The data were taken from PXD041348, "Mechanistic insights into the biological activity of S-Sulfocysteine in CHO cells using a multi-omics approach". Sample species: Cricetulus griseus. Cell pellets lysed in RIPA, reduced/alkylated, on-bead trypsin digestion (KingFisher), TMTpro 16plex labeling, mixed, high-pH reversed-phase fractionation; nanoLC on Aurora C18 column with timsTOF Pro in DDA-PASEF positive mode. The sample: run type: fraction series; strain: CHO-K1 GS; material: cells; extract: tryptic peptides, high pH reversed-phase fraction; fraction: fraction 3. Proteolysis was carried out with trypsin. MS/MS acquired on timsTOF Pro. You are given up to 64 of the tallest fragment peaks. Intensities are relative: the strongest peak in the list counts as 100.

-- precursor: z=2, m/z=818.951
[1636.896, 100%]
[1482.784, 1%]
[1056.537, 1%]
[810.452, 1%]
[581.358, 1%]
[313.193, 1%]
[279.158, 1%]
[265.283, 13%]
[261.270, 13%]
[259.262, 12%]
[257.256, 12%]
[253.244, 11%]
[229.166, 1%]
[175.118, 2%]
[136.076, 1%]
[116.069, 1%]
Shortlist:
#1 (tmtpro)-YIASVQGSAPSPR [60%]
Precursor neutral mass: 1635.887 Da
Peak annotations:
y1	175.118
y11	1056.537
b2	581.358
p-NH3++	810.452
p	1636.896
Imm-Y	136.076